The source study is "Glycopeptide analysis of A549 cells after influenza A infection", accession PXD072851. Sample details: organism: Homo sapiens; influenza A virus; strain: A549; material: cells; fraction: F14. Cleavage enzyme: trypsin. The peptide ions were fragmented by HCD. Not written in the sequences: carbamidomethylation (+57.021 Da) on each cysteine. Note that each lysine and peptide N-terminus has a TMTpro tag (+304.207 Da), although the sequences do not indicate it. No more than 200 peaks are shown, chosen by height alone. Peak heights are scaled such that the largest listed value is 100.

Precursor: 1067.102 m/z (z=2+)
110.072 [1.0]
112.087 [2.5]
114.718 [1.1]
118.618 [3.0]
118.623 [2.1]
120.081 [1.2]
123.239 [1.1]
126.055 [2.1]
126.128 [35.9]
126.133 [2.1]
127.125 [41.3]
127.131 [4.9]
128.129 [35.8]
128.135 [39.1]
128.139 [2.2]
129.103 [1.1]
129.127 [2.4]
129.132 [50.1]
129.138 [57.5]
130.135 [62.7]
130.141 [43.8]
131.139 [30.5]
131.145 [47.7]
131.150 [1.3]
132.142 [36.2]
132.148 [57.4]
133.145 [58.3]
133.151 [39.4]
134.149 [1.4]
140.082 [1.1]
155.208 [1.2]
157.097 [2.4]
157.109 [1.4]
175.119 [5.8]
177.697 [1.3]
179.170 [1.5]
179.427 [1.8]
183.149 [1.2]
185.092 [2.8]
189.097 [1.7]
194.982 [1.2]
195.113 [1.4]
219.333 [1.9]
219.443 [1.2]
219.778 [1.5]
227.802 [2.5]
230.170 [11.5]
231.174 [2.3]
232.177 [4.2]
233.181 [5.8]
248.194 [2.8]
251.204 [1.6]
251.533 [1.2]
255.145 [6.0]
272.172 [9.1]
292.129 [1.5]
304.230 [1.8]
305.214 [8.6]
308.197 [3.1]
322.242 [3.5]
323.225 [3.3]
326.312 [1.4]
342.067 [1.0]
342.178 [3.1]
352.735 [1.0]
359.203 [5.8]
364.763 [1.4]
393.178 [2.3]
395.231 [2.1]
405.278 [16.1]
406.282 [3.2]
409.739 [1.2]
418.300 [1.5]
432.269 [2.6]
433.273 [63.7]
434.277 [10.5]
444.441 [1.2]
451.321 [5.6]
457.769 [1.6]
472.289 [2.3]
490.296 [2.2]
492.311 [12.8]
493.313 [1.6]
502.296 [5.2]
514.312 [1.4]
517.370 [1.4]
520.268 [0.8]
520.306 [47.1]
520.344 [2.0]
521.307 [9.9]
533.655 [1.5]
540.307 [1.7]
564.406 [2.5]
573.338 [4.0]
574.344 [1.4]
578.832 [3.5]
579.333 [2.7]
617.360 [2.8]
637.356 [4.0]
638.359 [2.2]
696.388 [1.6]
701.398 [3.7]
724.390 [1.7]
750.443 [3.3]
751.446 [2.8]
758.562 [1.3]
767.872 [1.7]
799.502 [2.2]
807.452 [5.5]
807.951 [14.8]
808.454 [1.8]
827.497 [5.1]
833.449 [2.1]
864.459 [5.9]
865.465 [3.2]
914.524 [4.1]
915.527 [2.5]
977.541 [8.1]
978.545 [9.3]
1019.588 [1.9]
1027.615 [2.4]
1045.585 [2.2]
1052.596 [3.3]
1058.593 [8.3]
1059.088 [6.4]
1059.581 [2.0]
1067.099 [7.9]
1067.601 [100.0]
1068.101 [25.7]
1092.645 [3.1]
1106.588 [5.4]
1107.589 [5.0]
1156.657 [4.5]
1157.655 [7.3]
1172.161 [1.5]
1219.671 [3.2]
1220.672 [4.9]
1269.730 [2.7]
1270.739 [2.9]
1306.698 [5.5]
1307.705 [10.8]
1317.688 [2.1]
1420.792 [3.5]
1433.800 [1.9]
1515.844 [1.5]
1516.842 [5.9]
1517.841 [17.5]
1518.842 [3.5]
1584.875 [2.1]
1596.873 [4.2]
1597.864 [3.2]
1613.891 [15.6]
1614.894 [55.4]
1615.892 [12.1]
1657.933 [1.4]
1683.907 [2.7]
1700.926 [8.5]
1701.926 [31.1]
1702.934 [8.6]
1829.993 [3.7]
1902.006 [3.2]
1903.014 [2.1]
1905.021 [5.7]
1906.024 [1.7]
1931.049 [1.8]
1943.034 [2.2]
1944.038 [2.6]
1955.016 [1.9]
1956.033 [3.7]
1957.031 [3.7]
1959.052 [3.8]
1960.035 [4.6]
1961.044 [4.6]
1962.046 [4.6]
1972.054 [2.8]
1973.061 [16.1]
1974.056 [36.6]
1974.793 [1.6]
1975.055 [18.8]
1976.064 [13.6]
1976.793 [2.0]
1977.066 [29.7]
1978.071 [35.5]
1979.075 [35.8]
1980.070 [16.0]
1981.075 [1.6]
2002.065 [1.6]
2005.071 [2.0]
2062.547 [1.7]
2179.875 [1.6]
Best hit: QSPPLSLEIYQTLSPR
Certainty: near certain
Competing matches: none in contention
Modified residues: only the fixed ones | Calculated monoisotopic mass: 2132.1802 Da | Explained intensity: 60% | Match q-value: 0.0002 | Species: Homo sapiens | Stretches of unproven order: P4-L5
Peak identities: b1 (433.273), tag reporter (130.135), tag reporter (133.145), tag reporter (129.138), tag reporter (132.148), tag reporter (129.132), tag reporter (131.145), b2 (520.306), tag reporter (130.141), tag reporter (127.125), tag reporter (133.151), tag reporter (128.135), tag reporter (132.142), tag reporter (126.128), tag reporter (128.129), tag reporter (131.139), a1 (405.278), y14 (1613.891), a2 (492.311), b1 isotope (434.277), b2 isotope (521.307), y8 isotope (978.545), y2 (272.172), whole tag (305.214), y15 (1700.926), parent-17^2+ (1058.593), y8 (977.541), parent^2+ (1067.099), parent-17^2+ isotope (1059.088), y2-17 (255.145), y13 (1516.842), y7 (864.459), y1 (175.119), y3 (359.203), y11 (1306.698), y14^2+ (807.452), y9 (1106.588), b2-18 (502.296), b5 (827.497), y9 isotope (1107.589), tag reporter (127.131), b8 (1156.657), y14-17 (1596.873), b6 (914.524), y5 (573.338), int(PPLSLE) (637.356), y6 (701.398), y7 isotope (865.465), y14-17 isotope (1597.864), a1 isotope (406.282), y10 (1219.671), int(PPL) (308.197), y3-17 (342.178), b9 isotope (1270.739), int(SP) (185.092), b3 (617.360), y15-17 (1683.907), b9 (1269.730), b6 isotope (915.527), imm. R-17 (112.087), int(SP-28) (157.097), b7 (1027.615), tag reporter (129.127), y4 (472.289), int(YQT) (393.178), a5 (799.502), int(PPLSLE) isotope (638.359), tag reporter (128.139), tag reporter (126.133), int(SPPL) (395.231), parent-17^2+ 2nd isotope (1059.581), int(PLSLE) (540.307), a2 isotope (493.313), int(YQ) (292.129), y1-18 (157.109), y5 isotope (574.344), tag reporter (134.149), int(PP) (195.113), tag reporter (131.150)